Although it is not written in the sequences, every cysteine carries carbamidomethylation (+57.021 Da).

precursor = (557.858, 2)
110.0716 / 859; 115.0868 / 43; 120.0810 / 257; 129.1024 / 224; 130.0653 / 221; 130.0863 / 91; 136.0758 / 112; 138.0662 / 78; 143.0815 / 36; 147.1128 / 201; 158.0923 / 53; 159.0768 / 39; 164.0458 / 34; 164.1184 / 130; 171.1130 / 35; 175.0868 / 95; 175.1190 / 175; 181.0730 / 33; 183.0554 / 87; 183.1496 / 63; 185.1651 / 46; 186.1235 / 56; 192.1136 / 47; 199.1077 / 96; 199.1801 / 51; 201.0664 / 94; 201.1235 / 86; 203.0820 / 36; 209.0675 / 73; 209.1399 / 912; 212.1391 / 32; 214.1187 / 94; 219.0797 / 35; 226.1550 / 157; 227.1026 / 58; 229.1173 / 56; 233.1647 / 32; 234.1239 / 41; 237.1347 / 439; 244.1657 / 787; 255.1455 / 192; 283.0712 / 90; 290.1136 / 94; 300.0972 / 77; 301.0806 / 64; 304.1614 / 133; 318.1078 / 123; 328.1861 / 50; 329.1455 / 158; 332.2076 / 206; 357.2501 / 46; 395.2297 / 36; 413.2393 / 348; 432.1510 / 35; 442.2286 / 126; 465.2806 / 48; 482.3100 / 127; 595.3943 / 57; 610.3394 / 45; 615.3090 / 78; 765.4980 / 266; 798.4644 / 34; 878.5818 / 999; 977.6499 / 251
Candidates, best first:
#1 HVLGLLPLPR, probability 0.99
Chemical formula: C53H91N15O11
Share of listed intensity explained: 47%
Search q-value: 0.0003
Taxon: Spodoptera frugiperda
Residues the ladder does not order: G4-L5, P7-P9
Assignments: 878.5818 -> y8; 209.1399 -> a2; 110.0716 -> imm(H); 237.1347 -> b2; 765.4980 -> y7; 977.6499 -> y9; 332.2076 -> b3-H2O; 255.1455 -> y2-NH3; 175.1190 -> y1; 482.3100 -> y4; 595.3943 -> y5; 158.0923 -> y1-NH3; 465.2806 -> y4-NH3; 171.1130 -> int LG

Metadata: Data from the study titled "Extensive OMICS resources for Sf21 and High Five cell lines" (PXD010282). Species in the dataset: Spodoptera frugiperda and Trichoplusia ni. Sample conditions: strain: Sf21; material: cells; extract: tryptic peptides, high pH reversed-phase prefractionated; method: MaxQuant Andromeda peak list, HCD FTMS. For digestion, trypsin was used. These are deconvoluted peaks, so an ion of higher charge, the precursor included, can appear at its 1+ m/z.